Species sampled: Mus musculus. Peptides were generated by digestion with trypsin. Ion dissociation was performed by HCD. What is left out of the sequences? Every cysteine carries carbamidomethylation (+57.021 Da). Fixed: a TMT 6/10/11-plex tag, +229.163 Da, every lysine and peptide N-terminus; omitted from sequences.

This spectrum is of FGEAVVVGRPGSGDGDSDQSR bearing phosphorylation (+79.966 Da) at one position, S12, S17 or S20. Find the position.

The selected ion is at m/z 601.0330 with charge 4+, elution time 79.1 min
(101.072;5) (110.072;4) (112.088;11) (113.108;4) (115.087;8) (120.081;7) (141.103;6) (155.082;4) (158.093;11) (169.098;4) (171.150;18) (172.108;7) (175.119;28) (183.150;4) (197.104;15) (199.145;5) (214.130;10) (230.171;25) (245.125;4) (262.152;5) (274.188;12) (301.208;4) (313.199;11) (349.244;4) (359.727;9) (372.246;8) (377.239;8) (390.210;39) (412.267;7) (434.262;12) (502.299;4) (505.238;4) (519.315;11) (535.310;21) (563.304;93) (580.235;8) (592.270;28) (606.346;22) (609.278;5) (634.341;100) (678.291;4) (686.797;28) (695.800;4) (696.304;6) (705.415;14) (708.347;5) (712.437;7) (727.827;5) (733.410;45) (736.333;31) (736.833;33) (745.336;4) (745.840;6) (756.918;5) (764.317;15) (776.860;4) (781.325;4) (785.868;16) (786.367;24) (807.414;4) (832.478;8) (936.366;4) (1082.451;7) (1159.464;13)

With the modification at S12, the peptide reads FGEAVVVGRPGS[Phospho]GDGDSDQSR. With the modification on S12 there is a fit to y5 at 592.270, y7 at 764.317 and y9 at 936.366; with it on S17 there is not. When tested against y3 at 390.210, y5 at 592.270 and y7 at 764.317, the placement at S12 holds and the placement at S20 does not.

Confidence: firm, 99%
Matched peaks:
- 101.072: imm(Q)
- 112.088: imm(R-NH3)
- 120.081: imm(F)
- 155.082: internal PG
- 158.093: y1-NH3
- 171.150: internal VV-CO
- 175.119: y1
- 199.145: internal VV
- 214.130: internal GR
- 230.171: tag ion
- 245.125: y2-NH3
- 262.152: y2
- 313.199: internal VGR
- 349.244: a1
- 377.239: b1
- 390.210: y3
- 412.267: internal VVGR
- 434.262: b2
- 505.238: y4
- 535.310: a3
- 563.304: b3
- 580.235: y12-H3PO4²⁺
- 592.270: y5
- 606.346: a4
- 634.341: b4
- 686.797: y14-H3PO4²⁺
- 705.415: a5
- 733.410: b5
- 736.333: y15-H3PO4²⁺
- 736.833: y15-H3PO4²⁺ M+1
- 764.317: y7
- 785.868: y16-H3PO4²⁺
- 786.367: y16-H3PO4²⁺ M+1
- 832.478: b6
- 936.366: y9
- 1159.464: y12-H3PO4